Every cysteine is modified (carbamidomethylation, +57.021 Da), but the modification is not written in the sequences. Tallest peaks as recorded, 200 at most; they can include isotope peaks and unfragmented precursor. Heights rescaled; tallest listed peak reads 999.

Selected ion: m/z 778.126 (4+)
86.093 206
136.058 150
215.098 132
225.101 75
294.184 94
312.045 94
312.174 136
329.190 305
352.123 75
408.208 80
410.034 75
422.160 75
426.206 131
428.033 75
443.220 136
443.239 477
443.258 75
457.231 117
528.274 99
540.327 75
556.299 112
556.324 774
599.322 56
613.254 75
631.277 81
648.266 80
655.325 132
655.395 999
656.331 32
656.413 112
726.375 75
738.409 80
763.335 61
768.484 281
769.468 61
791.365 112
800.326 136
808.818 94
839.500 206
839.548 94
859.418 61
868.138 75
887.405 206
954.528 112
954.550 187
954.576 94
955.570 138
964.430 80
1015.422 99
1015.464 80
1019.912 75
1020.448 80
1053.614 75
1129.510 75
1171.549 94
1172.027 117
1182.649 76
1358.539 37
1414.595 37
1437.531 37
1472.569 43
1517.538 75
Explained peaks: b2 225.101, y3 329.190, y4-NH3 426.206, y4 443.239, internal LEVD 457.231, y5 556.324, b10-H2O(2+) 613.254, y6 655.395, y14-H2O(2+) 738.409, y7 768.484, b14(2+) 808.818, y8 839.500, y9 954.528, b17(2+) 964.430, b8 1015.422, b18-H2O(2+) 1019.912, y10 1053.614, y11 1182.649, b11 1358.539, b12 1472.569
Matches:
1) SHW[Trp->Kynurenin]SEQQQNNDNGSPTLEVDALVLNPGR 80%
2) something unlisted 20%
Precursor neutral mass: 3108.475 Da

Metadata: Species of origin: Escherichia coli. Sample conditions: extract: phosphopeptide enrichment. Proteins were proteolysed with trypsin. Instrument used: TripleTOF 5600.